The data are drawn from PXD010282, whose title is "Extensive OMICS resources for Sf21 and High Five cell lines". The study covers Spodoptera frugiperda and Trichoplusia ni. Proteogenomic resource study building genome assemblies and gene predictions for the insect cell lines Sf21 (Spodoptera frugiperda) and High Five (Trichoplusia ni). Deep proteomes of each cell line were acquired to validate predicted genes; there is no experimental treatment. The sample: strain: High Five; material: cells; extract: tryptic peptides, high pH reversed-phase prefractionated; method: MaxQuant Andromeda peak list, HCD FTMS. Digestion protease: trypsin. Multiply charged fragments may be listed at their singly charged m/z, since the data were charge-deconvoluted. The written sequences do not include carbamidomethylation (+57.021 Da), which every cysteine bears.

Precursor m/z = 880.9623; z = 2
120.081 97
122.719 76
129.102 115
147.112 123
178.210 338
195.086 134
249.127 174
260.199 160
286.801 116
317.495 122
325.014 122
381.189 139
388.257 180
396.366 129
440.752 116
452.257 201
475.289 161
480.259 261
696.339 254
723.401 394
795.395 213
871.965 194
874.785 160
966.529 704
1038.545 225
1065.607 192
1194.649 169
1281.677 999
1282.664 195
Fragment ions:
m/z 147.112: y1 +K
m/z 260.199: y2 +L
m/z 388.257: y3 +Q
m/z 475.289: y4 +S
m/z 723.401: y6 +TF
m/z 966.529: y9 +SGV
m/z 1065.607: y10 +V
m/z 1194.649: y11 +E
m/z 1281.677: y12 +S
m/z 480.259: b5
m/z 696.339: b7 +SE
m/z 795.395: b8 +V
m/z 129.102: y1-H2O
m/z 871.965: p-H2O++
m/z 381.189: SVGH internal
m/z 120.081: imm F
Peptide call: VSVGHSEVSGVTFSQLK
Confidence: almost certain
Modified residues: none
Theoretical neutral mass: 1759.9105 Da
Matched intensity: 67%
Cleavages seen: 9 of 16
Organism: Trichoplusia ni
Residues whose order the peaks leave open: V1-H5, S9-V11, T12-F13